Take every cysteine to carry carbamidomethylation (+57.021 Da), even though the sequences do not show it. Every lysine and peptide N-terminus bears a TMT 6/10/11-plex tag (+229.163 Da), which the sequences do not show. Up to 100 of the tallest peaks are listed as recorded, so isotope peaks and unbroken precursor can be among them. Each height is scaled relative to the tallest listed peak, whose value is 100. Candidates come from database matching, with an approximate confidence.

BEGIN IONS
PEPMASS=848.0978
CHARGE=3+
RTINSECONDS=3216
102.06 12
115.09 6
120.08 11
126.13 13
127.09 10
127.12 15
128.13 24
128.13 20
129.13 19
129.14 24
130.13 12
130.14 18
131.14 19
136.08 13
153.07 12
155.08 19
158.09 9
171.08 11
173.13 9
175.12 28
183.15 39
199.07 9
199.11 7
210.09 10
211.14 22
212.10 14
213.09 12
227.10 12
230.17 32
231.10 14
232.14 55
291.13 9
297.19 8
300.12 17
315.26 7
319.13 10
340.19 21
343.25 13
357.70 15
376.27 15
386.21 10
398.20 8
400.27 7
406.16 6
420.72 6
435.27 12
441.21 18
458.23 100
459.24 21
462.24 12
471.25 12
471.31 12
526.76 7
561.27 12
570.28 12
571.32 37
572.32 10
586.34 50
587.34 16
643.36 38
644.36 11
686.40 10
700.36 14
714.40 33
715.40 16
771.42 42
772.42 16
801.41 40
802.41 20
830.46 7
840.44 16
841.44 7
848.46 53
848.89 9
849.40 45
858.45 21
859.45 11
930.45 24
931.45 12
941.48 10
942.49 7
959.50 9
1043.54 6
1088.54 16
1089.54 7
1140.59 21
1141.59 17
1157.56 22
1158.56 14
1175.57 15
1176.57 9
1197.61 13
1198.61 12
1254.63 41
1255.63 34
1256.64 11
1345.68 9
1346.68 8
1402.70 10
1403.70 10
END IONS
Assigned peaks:
m/z 175.12: y1
m/z 232.14: y2
m/z 458.23: y4
m/z 571.32: y5
m/z 700.36: y6
m/z 801.41: y7
m/z 930.45: y8
m/z 1043.54: y9
m/z 1140.59: y10
m/z 1197.61: y11
m/z 1254.63: y12
m/z 343.25: b1
m/z 400.27: b2
m/z 471.31: b3
m/z 586.34: b4
m/z 643.36: b5
m/z 714.40: b6
m/z 771.42: b7
m/z 858.45: b8
m/z 959.50: b9
m/z 1088.54: b10
m/z 1175.57: b11
m/z 1345.68: b13
m/z 1402.70: b14
m/z 158.09: y1-NH3
m/z 441.21: y4-NH3
m/z 840.44: b8-H2O
m/z 941.48: b9-H2O
m/z 1157.56: b11-H2O
m/z 315.26: a1
m/z 686.40: a6
m/z 830.46: a8
m/z 127.09: int GP-CO
m/z 155.08: int GP
m/z 183.15: int PL-CO
m/z 199.11: int PE-CO
m/z 211.14: int PL
m/z 212.10: int GGP
m/z 213.09: int TE-H2O
m/z 227.10: int PE
m/z 231.10: int TE
m/z 340.19: int PLE
m/z 570.28: int PLETE
m/z 102.06: imm E
m/z 230.17: cleaved tag
m/z 126.13: reporter
m/z 127.12: reporter
m/z 128.13: reporter
m/z 128.13: reporter
m/z 129.13: reporter
m/z 129.14: reporter
m/z 130.13: reporter
m/z 130.14: reporter
m/z 131.14: reporter
m/z 459.24: y4 isotope
m/z 572.32: y5 isotope
m/z 587.34: b4 isotope
m/z 644.36: b5 isotope
m/z 715.40: b6 isotope
m/z 772.42: b7 isotope
m/z 802.41: y7 isotope
m/z 841.44: b8-H2O isotope
m/z 859.45: b8 isotope
m/z 931.45: y8 isotope
m/z 942.49: b9-H2O isotope
m/z 1089.54: b10 isotope
m/z 1141.59: y10 isotope
m/z 1158.56: b11-H2O isotope
m/z 1176.57: b11 isotope
m/z 1198.61: y11 isotope
m/z 1255.63: y12 isotope
m/z 1256.64: y12 2nd isotope
m/z 1346.68: b13 isotope
m/z 1403.70: b14 isotope
Hits:
1. LGADGAGSTESLGGPLETELPEGR	99%
Modified residues: only the fixed ones
Chemical formula: C104[13C]4H177N28[15N]O41
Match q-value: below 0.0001
Protein match: Coiled-coil domain-containing protein 88B (Ccdc88b, Q4QRL3)
Protein's organism: Mus musculus

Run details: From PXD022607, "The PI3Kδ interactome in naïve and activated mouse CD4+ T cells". The sample analysed here came from Mus musculus. The sample: material: CD4+ T cell blasts; extract: streptavidin affinity purification; mixed: p110δ-AviTag vs control pull-down, unstimulated vs TCR-stimulated. Digestion enzyme: trypsin. Fragmentation was carried out by HCD, with Q Exactive Plus as the instrument.